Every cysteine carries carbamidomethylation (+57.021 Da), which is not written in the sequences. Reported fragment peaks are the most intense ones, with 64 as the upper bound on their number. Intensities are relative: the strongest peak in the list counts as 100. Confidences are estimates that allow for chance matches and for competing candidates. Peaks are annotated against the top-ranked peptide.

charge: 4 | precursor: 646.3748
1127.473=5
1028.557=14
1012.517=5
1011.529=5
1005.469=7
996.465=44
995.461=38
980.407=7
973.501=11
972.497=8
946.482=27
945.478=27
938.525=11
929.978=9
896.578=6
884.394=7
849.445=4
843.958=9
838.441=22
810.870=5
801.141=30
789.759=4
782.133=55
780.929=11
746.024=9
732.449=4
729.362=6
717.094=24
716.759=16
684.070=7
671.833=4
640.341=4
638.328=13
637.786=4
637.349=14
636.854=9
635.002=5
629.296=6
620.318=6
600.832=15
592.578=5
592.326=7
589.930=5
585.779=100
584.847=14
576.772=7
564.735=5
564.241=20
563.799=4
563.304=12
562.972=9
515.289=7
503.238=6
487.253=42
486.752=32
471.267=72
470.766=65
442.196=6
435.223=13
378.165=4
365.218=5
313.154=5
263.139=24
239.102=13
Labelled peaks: nothing assigned
Proposed sequence: none found
Measured neutral mass: 2581.470 Da

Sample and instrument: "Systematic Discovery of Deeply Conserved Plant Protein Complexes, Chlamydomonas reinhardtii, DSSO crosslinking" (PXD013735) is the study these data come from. The origin of the sample is Chlamydomonas reinhardtii. The sample: run type: fraction series; strain: UTEX 90; material: whole-cell native extract; treatment: DSSO crosslinking (0.5 mM, 1 hour); extract: size exclusion chromatography fraction of native extract; fraction: SEC fraction 14. The peptides come from proteins digested with chymotrypsin. These are CID spectra acquired on Orbitrap Fusion Lumos.